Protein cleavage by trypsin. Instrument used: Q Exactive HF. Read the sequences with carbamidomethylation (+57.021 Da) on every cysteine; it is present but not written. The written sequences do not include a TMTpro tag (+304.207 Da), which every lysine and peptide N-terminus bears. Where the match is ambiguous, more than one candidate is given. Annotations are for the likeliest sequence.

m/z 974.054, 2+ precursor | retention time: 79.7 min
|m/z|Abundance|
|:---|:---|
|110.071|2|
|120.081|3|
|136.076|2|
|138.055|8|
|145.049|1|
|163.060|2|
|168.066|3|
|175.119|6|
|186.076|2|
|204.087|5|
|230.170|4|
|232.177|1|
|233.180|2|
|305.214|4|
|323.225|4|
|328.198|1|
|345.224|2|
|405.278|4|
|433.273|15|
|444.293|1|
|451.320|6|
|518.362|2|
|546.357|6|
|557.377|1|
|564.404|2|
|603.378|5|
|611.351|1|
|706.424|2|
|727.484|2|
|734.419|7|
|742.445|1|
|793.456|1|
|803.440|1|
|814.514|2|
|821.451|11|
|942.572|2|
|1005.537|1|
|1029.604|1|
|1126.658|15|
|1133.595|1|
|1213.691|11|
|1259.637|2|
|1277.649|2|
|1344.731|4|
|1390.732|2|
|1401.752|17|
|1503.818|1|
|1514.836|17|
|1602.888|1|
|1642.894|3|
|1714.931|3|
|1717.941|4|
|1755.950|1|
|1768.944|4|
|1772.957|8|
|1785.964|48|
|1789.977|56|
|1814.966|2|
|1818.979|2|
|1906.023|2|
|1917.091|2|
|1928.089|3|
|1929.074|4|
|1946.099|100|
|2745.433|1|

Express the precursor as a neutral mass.
Result 1946.093 Da; calc: (m/z − 1.00728) × 2.

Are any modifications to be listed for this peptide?
None.

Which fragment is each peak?
175.12 -> y1+, 345.22 -> y3+, 444.29 -> y4+, 557.38 -> y5+, 727.48 -> y7+, 814.51 -> y8+, 942.57 -> y9+, 1029.60 -> y10+, 1126.66 -> y11+, 1213.69 -> y12+, 1344.73 -> y13+, 1401.75 -> y14+, 1514.84 -> y15+, 433.27 -> b1+, 546.36 -> b2+, 603.38 -> b3+, 734.42 -> b4+, 821.45 -> b5+, 1005.54 -> b7+, 1133.60 -> b8+, 1277.65 -> b10+, 1390.73 -> b11+, 1503.82 -> b12+, 1602.89 -> b13+, 328.20 -> y3-NH3+, 803.44 -> b5-H2O+, 1259.64 -> b10-H2O+, 1755.95 -> b15-NH3+, 405.28 -> a1+, 518.36 -> a2+, 706.42 -> a4+, 793.46 -> a5+, 305.21 -> intact tag

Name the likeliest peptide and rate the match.
QLGMSPSQSGLLVGIR, probability 0.99

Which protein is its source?
Major facilitator superfamily domain-containing protein 6 (Mfsd6, A6INV8), residues 96 to 111.

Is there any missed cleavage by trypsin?
No site was missed.

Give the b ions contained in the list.
b1, b2, b3, b4, b5, b7, b8, b10, b11, b12 and b13.